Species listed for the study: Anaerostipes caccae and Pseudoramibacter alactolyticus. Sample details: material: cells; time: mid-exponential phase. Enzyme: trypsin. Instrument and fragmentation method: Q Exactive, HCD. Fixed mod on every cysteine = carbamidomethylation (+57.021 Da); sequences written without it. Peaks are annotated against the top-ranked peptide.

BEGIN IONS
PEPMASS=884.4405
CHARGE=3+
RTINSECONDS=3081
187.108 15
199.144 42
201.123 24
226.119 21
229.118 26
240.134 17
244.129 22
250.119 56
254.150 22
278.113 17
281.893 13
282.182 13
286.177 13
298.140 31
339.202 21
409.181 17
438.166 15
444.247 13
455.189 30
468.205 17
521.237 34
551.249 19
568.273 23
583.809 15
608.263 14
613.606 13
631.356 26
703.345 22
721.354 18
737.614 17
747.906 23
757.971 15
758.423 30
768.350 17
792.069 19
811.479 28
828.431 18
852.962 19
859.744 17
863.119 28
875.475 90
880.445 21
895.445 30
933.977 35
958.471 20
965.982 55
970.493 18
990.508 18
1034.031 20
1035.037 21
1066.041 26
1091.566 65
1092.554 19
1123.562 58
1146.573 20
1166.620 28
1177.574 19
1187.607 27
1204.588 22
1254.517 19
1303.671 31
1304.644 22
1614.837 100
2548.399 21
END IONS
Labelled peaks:
y5 631.356
y7 +PF 875.475
y10 +GPH 1166.620
y10²⁺ 583.809
y14²⁺ 747.906
y17²⁺ +YCI 965.982
y19²⁺ +SI 1066.041
y20²⁺ +D 1123.562
y21²⁺ +K 1187.607
y21³⁺ 792.069
b2 +NY 278.113
b4 +KD 521.237
b5 +S 608.263
b6 +I 721.354
y7-CH4SO 811.479
y9-NH3 1092.554
b6-H2O 703.345
a2 250.119
int(ALGP) 339.202
int(KDSI) 444.247
Top hit: NYKDSIYCIGSALGPHPFPLM(ox)VR
Estimated probability: 90%
Alternatives: -
Elemental formula: C120H183N31O33S2 | Monoisotopic mass: 2650.3036 Da | Precursor error: -1.5 ppm | Matched intensity: 37% | Bonds covered: 9 of 22 | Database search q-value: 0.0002 | Taxon: Anaerostipes caccae | Observed mass: 2650.300 Da